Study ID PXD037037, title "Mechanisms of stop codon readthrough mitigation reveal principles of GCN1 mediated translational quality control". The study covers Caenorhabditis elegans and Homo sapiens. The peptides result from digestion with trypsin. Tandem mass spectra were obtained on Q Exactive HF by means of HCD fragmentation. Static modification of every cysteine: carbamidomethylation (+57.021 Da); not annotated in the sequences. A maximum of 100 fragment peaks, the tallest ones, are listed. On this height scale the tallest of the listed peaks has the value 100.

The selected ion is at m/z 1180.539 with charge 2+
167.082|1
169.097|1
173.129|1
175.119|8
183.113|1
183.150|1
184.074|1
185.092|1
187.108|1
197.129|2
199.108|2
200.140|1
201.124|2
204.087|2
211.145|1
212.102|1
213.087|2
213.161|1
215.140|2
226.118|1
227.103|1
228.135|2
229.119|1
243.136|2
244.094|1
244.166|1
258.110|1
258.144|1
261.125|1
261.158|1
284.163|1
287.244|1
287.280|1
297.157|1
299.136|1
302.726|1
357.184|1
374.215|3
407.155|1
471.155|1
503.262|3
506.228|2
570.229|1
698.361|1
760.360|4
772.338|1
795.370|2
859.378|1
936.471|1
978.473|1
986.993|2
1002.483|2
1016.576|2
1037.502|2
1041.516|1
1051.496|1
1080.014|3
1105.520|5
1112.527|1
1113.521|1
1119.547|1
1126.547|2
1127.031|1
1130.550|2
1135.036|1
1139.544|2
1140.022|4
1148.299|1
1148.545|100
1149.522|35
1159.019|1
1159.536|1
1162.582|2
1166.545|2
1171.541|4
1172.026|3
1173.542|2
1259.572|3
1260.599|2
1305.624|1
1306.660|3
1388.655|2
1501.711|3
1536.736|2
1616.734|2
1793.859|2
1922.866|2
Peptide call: [Gln->pyro-Glu]-QM[Oxidation]ETVRDLEEQLEQEEQAR (99%)
Molecular formula: C95H154N28O40S | Calculated monoisotopic mass: 2359.0598 Da | Explained intensity: 54% | Bond coverage: 13 of 18 | Measured neutral mass: 2359.063 Da | Order not shown by the fragments: Q1-M2, V5-R6, L12-E13, Q14-E15, Q17-A18
Labelled peaks:
m/z 175.119: y1
m/z 357.184: y3-NH3
m/z 374.215: y3
m/z 471.155: b4-H2O
m/z 503.262: y4
m/z 570.229: b5-H2O
m/z 760.360: y6
m/z 859.378: b7
m/z 936.471: y15++
m/z 978.473: y16-NH3++
m/z 986.993: y16++
m/z 1002.483: y8
m/z 1051.496: y17++
m/z 1112.527: y9-H2O
m/z 1113.521: y9-NH3
m/z 1130.550: y9
m/z 1148.545: p-CH4SO++
m/z 1171.541: p-H2O++
m/z 1172.026: p-NH3++
m/z 1259.572: y10
m/z 1388.655: y11
m/z 1501.711: y12
m/z 1616.734: y13
m/z 1922.866: b16-CH4SO